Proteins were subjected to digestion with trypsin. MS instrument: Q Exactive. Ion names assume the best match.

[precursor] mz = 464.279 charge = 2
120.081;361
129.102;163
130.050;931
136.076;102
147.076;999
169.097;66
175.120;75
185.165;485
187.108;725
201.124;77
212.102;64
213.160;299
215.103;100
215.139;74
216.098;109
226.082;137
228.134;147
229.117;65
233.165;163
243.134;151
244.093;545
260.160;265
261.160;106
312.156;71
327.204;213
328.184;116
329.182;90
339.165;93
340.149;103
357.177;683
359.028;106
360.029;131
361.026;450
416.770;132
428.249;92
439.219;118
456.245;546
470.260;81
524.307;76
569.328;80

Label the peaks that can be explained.
- y1, 147.076
- y2, 260.160
- b2, 213.160
- b3, 327.204
- b4, 456.245
- b5, 569.328
- y1-NH3, 130.050
- y2-NH3, 243.134
- b4-NH3, 439.219
- a2, 185.165
- a4, 428.249
- NE-CO internal, 216.098
- NE-H2O internal, 226.082
- IN internal, 228.134
- NE internal, 244.093
- INE-H2O internal, 339.165
- INE internal, 357.177
- INEI internal, 470.260

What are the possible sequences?
VINEIVLQ
Confidence in the match: very strong

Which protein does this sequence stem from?
VWFA domain-containing protein (AA0117_g3831, A0A4V1WSI2, Alternaria alternata), residues 394 to 401 (shared; other genes: 1).

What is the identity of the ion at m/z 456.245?
mz=456.245; ion=b4; description=the first 4 residues (VINE), charge 1+

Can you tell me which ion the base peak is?
Peak m/z 147.076 -> y1: the last residue (Q), charge 1+.